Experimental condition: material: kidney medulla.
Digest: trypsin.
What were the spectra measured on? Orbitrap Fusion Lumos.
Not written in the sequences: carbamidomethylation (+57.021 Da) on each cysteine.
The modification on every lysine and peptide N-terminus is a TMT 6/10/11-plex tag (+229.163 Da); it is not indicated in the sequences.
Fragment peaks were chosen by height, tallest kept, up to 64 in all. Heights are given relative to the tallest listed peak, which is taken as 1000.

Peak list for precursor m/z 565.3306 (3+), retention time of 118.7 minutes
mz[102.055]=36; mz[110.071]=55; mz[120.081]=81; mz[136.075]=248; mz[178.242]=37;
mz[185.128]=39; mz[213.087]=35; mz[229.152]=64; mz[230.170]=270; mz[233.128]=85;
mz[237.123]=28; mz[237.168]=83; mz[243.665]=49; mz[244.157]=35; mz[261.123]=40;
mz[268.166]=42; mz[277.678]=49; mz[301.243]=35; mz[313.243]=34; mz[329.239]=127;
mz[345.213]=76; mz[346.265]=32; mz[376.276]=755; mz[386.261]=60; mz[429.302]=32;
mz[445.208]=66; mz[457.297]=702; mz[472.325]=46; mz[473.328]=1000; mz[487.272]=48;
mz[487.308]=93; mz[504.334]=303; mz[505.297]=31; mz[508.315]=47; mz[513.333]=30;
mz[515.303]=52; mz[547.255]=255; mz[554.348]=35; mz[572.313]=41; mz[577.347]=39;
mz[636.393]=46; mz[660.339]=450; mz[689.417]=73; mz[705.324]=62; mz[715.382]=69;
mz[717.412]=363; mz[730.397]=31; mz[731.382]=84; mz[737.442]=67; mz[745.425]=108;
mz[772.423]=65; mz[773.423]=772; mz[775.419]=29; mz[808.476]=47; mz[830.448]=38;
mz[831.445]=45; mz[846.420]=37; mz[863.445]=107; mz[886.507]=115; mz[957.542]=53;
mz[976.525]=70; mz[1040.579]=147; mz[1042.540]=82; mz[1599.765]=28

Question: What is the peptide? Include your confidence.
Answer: SDDLLIATYPK (almost certain)

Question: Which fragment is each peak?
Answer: 376.276 -> y1, 473.328 -> y2, 237.168 -> y2^2, 636.393 -> y3, 737.442 -> y4, 808.476 -> y5, 547.255 -> b3, 660.339 -> b4, 773.423 -> b5, 886.507 -> b6, 957.542 -> b7, 1040.579 -> b8-H2O, 745.425 -> a5, 185.128 -> internal IA, 233.128 -> internal YP-CO, 261.123 -> internal YP, 136.075 -> imm Y, 230.170 -> intact tag

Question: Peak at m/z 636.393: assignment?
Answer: m/z 636.393 = y3; the last 3 residues (YPK), charge 1+.

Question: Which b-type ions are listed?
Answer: b3, b4, b5, b6 and b7.

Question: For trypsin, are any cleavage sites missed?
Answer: No missed sites.